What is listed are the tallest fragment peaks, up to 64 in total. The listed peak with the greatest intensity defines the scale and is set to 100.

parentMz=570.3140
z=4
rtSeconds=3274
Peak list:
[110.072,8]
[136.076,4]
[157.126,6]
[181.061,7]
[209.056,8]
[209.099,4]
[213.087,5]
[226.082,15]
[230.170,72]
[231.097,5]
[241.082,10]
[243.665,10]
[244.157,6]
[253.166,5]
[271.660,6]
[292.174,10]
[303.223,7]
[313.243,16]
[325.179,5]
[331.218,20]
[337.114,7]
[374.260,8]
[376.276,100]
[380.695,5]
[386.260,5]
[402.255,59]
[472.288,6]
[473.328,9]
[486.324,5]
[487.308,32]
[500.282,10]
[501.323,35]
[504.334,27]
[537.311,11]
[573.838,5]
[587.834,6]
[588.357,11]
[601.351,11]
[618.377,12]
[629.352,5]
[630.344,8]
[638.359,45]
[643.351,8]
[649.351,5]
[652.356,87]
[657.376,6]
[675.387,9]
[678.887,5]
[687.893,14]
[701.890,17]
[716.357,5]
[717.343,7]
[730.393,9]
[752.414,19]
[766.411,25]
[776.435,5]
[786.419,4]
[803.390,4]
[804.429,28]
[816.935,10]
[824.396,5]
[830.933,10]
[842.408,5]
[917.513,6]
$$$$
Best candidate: (+229.16)-TAVSSELRTEVEENQK(+229.16) 0.99
PTMs: a TMT 6/10/11-plex tag on the N-terminus and a TMT 6/10/11-plex tag on K16; Molecular formula: C90[13C]8H166N24[15N]2O35; Theoretical neutral mass: 2277.2218 Da; Error: +2.2 ppm; Share of listed intensity explained: 70%; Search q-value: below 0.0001; Protein: UDP-glucose:glycoprotein glucosyltransferase 1 (UGGT1, Q9NYU2); Taxon: Homo sapiens; Order taken from the database: none
Labelled peaks: 376.276: y1; 504.334: y2; 618.377: y3; 331.218: b1; 402.255: b2; 501.323: b3; 588.357: b4; 675.387: b5; 804.429: b6; 917.513: b7; 537.311: b8(2+); 587.834: b9(2+); 652.356: b10(2+); 701.890: b11(2+); 766.411: b12(2+); 830.933: b13(2+); 486.324: y2-H2O; 487.308: y2-NH3; 244.157: y2-NH3(2+); 601.351: y3-NH3; 730.393: y4-NH3; 657.376: b5-H2O; 786.419: b6-H2O; 643.351: b10-H2O(2+); 303.223: a1; 374.260: a2; 473.328: a3; 776.435: a6; 213.087: internal-TE-H2O; 231.097: internal-TE; 500.282: internal-ELRT; 230.170: tag ion

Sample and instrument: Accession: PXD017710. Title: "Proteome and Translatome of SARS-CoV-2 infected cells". Sample from Homo sapiens. Digestion of the proteins employed trypsin. Instrument: Q Exactive HF; fragmentation: HCD.